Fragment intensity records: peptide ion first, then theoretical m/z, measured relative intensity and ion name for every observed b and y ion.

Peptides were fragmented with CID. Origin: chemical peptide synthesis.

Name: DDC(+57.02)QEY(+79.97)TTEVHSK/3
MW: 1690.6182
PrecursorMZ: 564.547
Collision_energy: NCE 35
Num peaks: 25
231.0612 14 b2
234.1448 4 y2
235.6397 2 y4 2+
300.1610 3 y5 2+
350.6848 4 y6 2+
371.2037 7 y3
391.0918 14 b3
401.2087 8 y7 2+
470.2722 17 y4
519.1504 7 b4
522.7235 58 y8 2+
587.2448 23 y9 2+
599.3148 15 y5
648.1930 9 b5
651.2741 21 y10 2+
700.3624 13 y6
729.7476 11 b11 2+
731.2894 100 y11 2+
773.2636 2 b12 2+
788.8029 4 y12 2+
801.4101 5 y7
891.2227 5 b6
992.2703 2 b7
1044.4398 2 y8
1222.3606 2 b9

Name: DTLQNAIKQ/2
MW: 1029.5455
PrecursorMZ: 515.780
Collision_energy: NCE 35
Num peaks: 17
147.0764 9 y1
217.0819 6 b2
275.1714 85 y2
330.1660 4 b3
351.2007 1 y6 2+
388.2554 22 y3
407.7427 20 y7 2+
442.7455 9 b8 2+
458.2245 13 b4
459.2926 14 y4
572.2675 6 b5
573.3355 31 y5
643.3046 22 b6
701.3940 20 y6
756.3887 100 b7
814.4781 9 y7
884.4836 39 b8

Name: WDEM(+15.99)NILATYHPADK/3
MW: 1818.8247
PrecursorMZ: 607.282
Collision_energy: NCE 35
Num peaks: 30
215.6185 2 y4 2+
262.1397 9 y2
284.1479 10 y5 2+
302.1135 19 b2
333.1768 2 y3
365.6796 11 y6 2+
416.2034 39 y7 2+
430.2296 41 y4
431.1561 15 b3
451.7220 55 y8 2+
508.2640 54 y9 2+
564.8060 28 y10 2+
567.2885 41 y5
578.1915 20 b4
621.8275 31 y11 2+
692.2344 14 b5
695.8085 37 b11 2+
730.3519 31 y6
759.8665 100 y13 2+
779.8534 27 b13 2+
805.3185 33 b6
817.3799 82 y14 2+
831.3995 41 y7
837.3669 25 b14 2+
902.4366 51 y8
918.4026 5 b7
989.4397 6 b8
1015.5208 19 y9
1090.4874 2 b9
1487.6624 1 b12

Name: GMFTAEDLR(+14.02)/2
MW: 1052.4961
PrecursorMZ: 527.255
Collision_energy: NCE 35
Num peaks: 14
189.0692 21 b2
302.2187 16 y2
336.1376 30 b3
359.6901 2 y6 2+
417.2456 27 y3
437.1853 46 b4
498.7446 13 y8 2+
508.2224 51 b5
546.2882 100 y4
617.3253 78 y5
637.2650 17 b6
718.3730 86 y6
752.2920 10 b7
865.4414 71 y7

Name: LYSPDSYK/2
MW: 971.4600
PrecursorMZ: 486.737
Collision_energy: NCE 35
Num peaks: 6
277.1547 46 b2
364.1867 10 b3
430.1953 1 y7 2+
609.2878 13 y5
696.3199 100 y6
859.3832 4 y7

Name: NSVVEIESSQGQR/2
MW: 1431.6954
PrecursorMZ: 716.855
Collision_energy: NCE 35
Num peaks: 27
301.1506 39 b3
303.1775 8 y2
331.6645 5 y6 2+
360.1990 46 y3
396.1858 2 y7 2+
400.2191 23 b4
452.7278 2 y8 2+
488.2576 41 y4
517.2491 5 y9 2+
529.2617 23 b5
566.7833 5 y10 2+
575.2896 55 y5
616.3175 12 y11 2+
642.3457 36 b6
659.8335 5 y12 2+
662.3217 95 y6
771.3883 38 b7
791.3642 100 y7
858.4203 25 b8
904.4483 56 y8
945.4524 13 b9
1033.4908 72 y9
1073.5110 30 b10
1130.5323 13 b11
1132.5593 73 y10
1231.6277 7 y11
1258.5909 24 b12

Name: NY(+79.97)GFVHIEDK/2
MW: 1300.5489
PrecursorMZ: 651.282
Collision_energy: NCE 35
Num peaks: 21
262.1397 32 y2
358.0799 48 b2
391.1823 16 y3
415.1013 18 b3
444.2347 1 y7 2+
472.7455 4 y8 2+
504.2664 42 y4
520.7155 2 b8 2+
562.1697 39 b4
578.2289 5 b9 2+
594.2603 57 y9 2+
641.3253 95 y5
661.2382 10 b5
740.3937 62 y6
798.2971 44 b6
887.4622 19 y7
911.3811 40 b7
944.4836 100 y8
1040.4237 65 b8
1155.4507 35 b9
1187.5133 2 y9

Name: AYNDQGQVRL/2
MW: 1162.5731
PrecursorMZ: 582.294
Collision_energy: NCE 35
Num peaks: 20
235.1077 19 b2
288.2030 78 y2
349.1506 10 b3
350.7086 3 y6 2+
387.2714 49 y3
408.2221 3 y7 2+
464.1776 32 b4
465.2436 59 y8 2+
515.3300 16 y4
516.7465 100 b9 2+
546.7753 20 y9 2+
572.3515 72 y5
592.2361 10 b5
649.2576 5 b6
700.4100 46 y6
777.3162 15 b7
815.4370 42 y7
876.3846 32 b8
929.4799 59 y8
1032.4857 1 b9

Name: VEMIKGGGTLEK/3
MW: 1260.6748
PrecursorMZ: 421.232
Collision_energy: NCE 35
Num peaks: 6
229.1183 12 b2
395.2269 4 y8 2+
451.7689 7 y9 2+
517.2892 100 y10 2+
581.8105 16 y11 2+
661.3515 2 y7

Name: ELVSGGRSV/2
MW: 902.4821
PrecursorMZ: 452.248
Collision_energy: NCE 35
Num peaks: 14
205.1183 5 y2
243.1339 16 b2
281.6508 3 y6 2+
331.1850 25 y7 2+
342.2024 18 b3
361.2194 3 y3
393.7089 9 b8 2+
418.2408 14 y4
429.2344 5 b4
475.2623 41 y5
486.2558 2 b5
562.2944 100 y6
661.3628 23 y7
699.3784 2 b7

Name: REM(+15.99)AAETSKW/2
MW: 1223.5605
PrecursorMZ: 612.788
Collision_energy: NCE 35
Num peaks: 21
205.0972 10 y1
286.1510 2 b2
333.1921 13 y2
352.6552 1 b6 2+
403.1791 3 b7 2+
420.2242 7 y3
433.1864 3 b3
446.6951 3 b8 2+
470.2157 2 y8 2+
504.2235 7 b4
510.7426 8 b9 2+
521.2719 18 y4
575.2606 16 b5
650.3144 3 y5
704.3032 50 b6
721.3515 2 y6
792.3887 1 y7
805.3509 47 b7
892.3829 100 b8
939.4241 1 y8
1020.4778 40 b9

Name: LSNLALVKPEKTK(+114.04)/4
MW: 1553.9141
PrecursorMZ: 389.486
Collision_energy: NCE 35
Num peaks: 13
261.1557 3 y1
315.1663 4 b3
352.8853 10 y8 3+
376.5643 3 y9 3+
422.7480 2 y6 2+
428.2504 21 b4
452.2733 1 y11 3+
472.2822 23 y7 2+
481.2840 8 y12 3+
499.2875 7 b5
528.8242 100 y8 2+
564.3428 6 y9 2+
716.3937 1 y5

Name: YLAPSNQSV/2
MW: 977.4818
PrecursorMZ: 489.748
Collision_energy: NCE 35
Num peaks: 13
205.1183 6 y2
277.1547 26 b2
333.1768 3 y3
348.1918 68 b3
445.2445 4 b4
447.2198 5 y4
532.2766 3 b5
534.2518 3 y5
631.3046 100 y6
646.3195 4 b6
702.3417 5 y7
774.3781 12 b7
861.4101 12 b8